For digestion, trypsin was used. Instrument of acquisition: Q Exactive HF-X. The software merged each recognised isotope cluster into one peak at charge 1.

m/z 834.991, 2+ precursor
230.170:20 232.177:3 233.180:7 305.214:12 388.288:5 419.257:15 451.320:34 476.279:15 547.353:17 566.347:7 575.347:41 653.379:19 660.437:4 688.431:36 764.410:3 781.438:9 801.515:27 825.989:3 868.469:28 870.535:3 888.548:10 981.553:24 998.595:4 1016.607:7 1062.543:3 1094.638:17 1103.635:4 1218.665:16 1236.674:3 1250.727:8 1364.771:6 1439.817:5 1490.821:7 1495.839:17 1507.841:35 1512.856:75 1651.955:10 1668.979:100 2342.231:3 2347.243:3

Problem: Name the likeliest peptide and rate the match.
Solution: {"(tmtpro)-NGVILSQSDK(tmtpro)": "99%"}

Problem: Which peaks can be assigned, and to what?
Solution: 1668.979 prec, 575.347 b3, 688.431 b4, 451.320 y1, 868.469 y5, 801.515 b5, 981.553 y6, 653.379 y3, 1094.638 y7, 547.353 a3, 1218.665 b9, 419.257 b1, 476.279 b2, 305.214 tag ion, 888.548 b6, 781.438 y4, 1250.727 y9, 566.347 y2, 1016.607 b7, 998.595 b7-H2O, 1103.635 b8, 660.437 a4, 870.535 b6-H2O, 764.410 y4-NH3, 825.989 prec-H2O++

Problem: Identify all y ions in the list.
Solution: y1, y2, y3, y4, y5, y6, y7 and y9.

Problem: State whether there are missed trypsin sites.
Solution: It has none.